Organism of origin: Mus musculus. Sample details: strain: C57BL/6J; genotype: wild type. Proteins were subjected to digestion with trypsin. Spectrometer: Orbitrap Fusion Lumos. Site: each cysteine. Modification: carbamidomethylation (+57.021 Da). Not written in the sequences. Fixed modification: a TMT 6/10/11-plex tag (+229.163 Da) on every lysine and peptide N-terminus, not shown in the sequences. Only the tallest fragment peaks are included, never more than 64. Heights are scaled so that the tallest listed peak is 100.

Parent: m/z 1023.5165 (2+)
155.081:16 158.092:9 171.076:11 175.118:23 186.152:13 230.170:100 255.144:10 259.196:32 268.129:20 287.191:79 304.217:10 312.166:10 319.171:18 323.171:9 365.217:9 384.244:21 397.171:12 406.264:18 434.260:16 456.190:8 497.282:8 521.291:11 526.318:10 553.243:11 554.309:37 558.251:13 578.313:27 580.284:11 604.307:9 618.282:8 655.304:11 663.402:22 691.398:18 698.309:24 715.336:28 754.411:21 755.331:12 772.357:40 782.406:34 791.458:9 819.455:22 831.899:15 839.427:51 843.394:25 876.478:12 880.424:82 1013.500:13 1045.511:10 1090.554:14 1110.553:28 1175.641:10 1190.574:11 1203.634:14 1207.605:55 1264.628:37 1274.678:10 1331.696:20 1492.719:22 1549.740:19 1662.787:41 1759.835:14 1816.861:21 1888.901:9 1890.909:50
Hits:
- GPP(ox)GPMGPPGLAGPP(ox)GESGR | 0.75
Precursor neutral mass: 2045.018 Da
Assignments: int(GP) at 155.081 | y1-NH3+ at 158.092 | int(P(ox)G) at 171.076 | y1+ at 175.118 | tag ion at 230.170 | a1+ at 259.196 | int(PP(ox)G) at 268.129 | b1+ at 287.191 | y3+ at 319.171 | int(PPGL) at 365.217 | b2+ at 384.244 | int(PP(ox)GE) at 397.171 | int(P(ox)GPMG) at 456.190 | a4+ at 526.318 | int(PP(ox)GPMG) at 553.243 | b4+ at 554.309 | y13++ at 604.307 | y6+ at 618.282 | y7-NH3+ at 698.309 | y7+ at 715.336 | a6+ at 754.411 | y8-NH3+ at 755.331 | y8+ at 772.357 | b6+ at 782.406 | y18++ at 831.899 | b7+ at 839.427 | y9+ at 843.394 | y19++ at 880.424 | y11+ at 1013.500 | b10+ at 1090.554 | y12+ at 1110.553 | a11+ at 1175.641 | y13-NH3+ at 1190.574 | b11+ at 1203.634 | y13+ at 1207.605 | y14+ at 1264.628 | b12+ at 1274.678 | b13+ at 1331.696 | y16+ at 1492.719 | y17+ at 1549.740 | y18+ at 1662.787 | y19+ at 1759.835